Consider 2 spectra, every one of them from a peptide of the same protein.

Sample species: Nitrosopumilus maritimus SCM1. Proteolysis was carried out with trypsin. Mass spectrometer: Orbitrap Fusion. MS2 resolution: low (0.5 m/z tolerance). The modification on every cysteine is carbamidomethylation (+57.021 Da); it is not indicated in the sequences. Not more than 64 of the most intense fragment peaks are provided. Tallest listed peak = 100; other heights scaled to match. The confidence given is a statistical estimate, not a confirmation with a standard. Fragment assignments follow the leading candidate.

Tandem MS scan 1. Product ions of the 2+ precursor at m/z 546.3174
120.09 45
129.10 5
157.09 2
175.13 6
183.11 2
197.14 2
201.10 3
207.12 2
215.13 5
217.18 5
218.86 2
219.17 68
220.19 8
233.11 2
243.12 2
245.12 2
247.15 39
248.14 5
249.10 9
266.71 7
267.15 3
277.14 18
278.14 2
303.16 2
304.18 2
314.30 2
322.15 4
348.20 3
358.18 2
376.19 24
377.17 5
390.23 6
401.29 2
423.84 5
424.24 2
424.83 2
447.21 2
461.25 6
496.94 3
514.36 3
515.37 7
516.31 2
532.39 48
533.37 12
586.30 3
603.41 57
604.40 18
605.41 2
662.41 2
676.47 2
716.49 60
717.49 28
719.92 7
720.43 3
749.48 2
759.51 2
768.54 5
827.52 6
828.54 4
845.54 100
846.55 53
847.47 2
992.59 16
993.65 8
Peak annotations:
y1 +R: 175.13
y2 +F: 322.15
y4 +PI: 532.39
y4 2+: 266.71
y5 +A: 603.41
y6 +I: 716.49
y7 +E: 845.54
y8 +F: 992.59
y8 2+: 496.94
b2 +VF: 247.15
b3 +E: 376.19
y1-H2O: 157.09
y4-H2O: 514.36
y4-NH3: 515.37
y5-NH3: 586.30
y7-H2O: 827.52
b3-H2O: 358.18
a2: 219.17
a3: 348.20
F immonium: 120.09
b3 isotope: 377.17
y4-NH3 isotope: 516.31
y4 isotope: 533.37
y5 isotope: 604.40
y6 isotope: 717.49
y7 isotope: 846.55
y8 isotope: 993.65
Peptide: VFEIAPIFR
Est. probability: 99%
Alternatives: none

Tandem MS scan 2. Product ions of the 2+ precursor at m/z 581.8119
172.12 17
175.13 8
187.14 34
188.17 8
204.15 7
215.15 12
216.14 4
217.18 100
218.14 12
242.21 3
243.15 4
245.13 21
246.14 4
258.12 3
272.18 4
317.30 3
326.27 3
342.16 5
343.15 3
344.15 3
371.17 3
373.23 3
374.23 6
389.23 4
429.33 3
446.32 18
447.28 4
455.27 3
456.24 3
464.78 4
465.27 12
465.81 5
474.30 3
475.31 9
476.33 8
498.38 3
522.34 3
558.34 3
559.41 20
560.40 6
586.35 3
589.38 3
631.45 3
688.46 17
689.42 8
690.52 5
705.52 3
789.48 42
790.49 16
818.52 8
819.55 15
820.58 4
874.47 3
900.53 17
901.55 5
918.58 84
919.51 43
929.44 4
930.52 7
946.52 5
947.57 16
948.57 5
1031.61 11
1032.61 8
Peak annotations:
y1 +R: 175.13
y3 +TL: 389.23
y4 +G: 446.32
y5 +L: 559.41
y6 +E: 688.46
y7 +T: 789.48
y8 +E: 918.58
y9 +I: 1031.61
b2 +MI: 245.13
b3 +E: 374.23
b4 +T: 475.31
y4-NH3: 429.33
y8-H2O: 900.53
b5-H2O: 586.35
a2: 217.18
y5 isotope: 560.40
y6 isotope: 689.42
y7 isotope: 790.49
y8 isotope: 919.51
y9 isotope: 1032.61
Peptide: MIETELGTLR
Est. probability: 99%
Alternatives: none

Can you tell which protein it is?
Aspartate--tRNA(Asp/Asn) ligase (aspS, A9A1D2).

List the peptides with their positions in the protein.
MIETELGTLR (1-10), VFEIAPIFR (213-221).

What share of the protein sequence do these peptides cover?
The peptides include 19 of the 436 residues of the protein (4%).